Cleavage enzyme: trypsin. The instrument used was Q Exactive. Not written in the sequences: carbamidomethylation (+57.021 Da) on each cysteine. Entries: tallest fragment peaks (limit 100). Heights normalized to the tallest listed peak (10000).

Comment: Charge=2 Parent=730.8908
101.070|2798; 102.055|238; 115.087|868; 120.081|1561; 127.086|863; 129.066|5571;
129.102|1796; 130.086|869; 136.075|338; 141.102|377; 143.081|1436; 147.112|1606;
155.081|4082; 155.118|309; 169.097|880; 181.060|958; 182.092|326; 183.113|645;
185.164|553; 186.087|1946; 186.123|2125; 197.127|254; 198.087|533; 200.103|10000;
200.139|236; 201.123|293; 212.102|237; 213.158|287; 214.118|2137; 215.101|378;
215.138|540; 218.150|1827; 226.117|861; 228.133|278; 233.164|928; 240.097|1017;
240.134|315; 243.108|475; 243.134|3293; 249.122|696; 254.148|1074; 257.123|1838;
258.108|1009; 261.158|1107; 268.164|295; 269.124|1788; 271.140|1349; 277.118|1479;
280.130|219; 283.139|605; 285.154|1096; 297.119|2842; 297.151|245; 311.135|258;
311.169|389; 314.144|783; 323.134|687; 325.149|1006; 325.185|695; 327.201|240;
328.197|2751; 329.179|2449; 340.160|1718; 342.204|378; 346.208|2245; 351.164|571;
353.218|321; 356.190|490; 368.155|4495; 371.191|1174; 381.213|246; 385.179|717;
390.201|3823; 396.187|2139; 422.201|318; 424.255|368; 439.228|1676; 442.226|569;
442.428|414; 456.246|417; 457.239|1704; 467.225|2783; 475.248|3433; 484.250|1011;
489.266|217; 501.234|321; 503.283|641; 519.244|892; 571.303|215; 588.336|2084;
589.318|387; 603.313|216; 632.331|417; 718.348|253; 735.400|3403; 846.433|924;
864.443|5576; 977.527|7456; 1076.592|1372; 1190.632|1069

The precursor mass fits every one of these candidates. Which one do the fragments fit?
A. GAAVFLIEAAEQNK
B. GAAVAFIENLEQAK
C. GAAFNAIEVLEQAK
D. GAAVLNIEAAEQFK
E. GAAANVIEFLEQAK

GAAANVIEFLEQAK, labeled E. Per candidate, the matched b and y ions number 4 for A, 7 for B, 7 for C, 3 for D and 16 for E.

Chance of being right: 0.99
Peaks accounted for: 101.07 [a2], 102.06 [imm(E)], 115.09 [internal AA-28], 120.08 [imm(F)], 129.07 [b2], 129.10 [y1-18], 130.09 [y1-17], 143.08 [internal AA], 147.11 [y1], 182.09 [b3-18], 185.16 [internal VI-28], 186.09 [internal AN], 186.12 [internal NV-28], 200.10 [b3], 200.14 [y2-18], 201.12 [y2-17], 213.16 [internal VI], 214.12 [internal NV], 215.14 [internal IE-28], 218.15 [y2], 233.16 [internal FL-28], 240.10 [internal EQ-18], 243.13 [internal IE], 249.12 [internal EF-28], 257.12 [internal AAN], 258.11 [internal EQ], 261.16 [internal FL], 271.14 [b4], 277.12 [internal EF], 285.15 [internal ANV], 327.20 [internal NVI], 328.20 [y3-18], 329.18 [y3-17], 346.21 [y3], 356.19 [internal AANV], 368.16 [b5-17], 371.19 [internal LEQ], 385.18 [b5], 390.20 [internal IEF], 442.23 [internal LEQA], 456.25 [internal NVIE], 457.24 [y4-18], 467.23 [b6-17], 475.25 [y4], 484.25 [b6], 489.27 [y8^2], 503.28 [internal IEFL], 519.24 [internal EFLE], 571.30 [y5-17], 588.34 [y5], 735.40 [y6], 846.43 [y7-18], 864.44 [y7], 977.53 [y8], 1076.59 [y9], 1190.63 [y10]